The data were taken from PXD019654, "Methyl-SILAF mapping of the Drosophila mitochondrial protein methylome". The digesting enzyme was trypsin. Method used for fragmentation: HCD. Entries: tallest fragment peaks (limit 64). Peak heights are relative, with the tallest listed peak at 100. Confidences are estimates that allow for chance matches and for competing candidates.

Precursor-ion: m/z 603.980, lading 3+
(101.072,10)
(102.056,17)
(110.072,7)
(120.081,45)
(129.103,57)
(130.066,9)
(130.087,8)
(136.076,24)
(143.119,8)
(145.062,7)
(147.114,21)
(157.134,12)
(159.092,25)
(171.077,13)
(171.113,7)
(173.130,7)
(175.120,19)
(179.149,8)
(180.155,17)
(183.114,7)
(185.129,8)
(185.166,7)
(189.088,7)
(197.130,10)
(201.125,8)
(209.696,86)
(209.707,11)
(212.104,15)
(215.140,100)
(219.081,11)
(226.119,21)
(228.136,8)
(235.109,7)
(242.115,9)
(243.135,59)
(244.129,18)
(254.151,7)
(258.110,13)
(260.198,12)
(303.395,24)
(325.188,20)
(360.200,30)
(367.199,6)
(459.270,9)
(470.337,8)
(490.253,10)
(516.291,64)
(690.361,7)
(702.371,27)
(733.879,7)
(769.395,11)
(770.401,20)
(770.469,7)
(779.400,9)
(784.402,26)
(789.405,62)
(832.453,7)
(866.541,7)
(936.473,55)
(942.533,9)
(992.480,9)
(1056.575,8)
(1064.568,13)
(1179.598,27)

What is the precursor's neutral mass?
Computed: 1808.918 Da. Method: (m/z − 1.00728) × 3.

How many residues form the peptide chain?
It contains 16 residues.

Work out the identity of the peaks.
175.120 = y1, 360.200 = y3, 459.270 = y4, 516.291 = y5, 702.371 = y6, 789.405 = y7, 936.473 = y8, 1064.568 = y9, 1179.598 = y10, 690.361 = y12++, 733.879 = y13++, 784.402 = y14++, 243.135 = b2, 215.140 = a2, 143.119 = int(VA-CO), 171.077 = int(TS-H2O), 171.113 = int(VA), 173.130 = int(SI-CO), 183.114 = int(SI-H2O), 189.088 = int(TS), 201.125 = int(SI), 228.136 = int(GVA), 235.109 = int(FS), 244.129 = int(DK), 102.056 = imm(E), 120.081 = imm(F), 159.092 = imm(W)

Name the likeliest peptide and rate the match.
{"LETSSIDKFSWGVANR": "high, 99%"}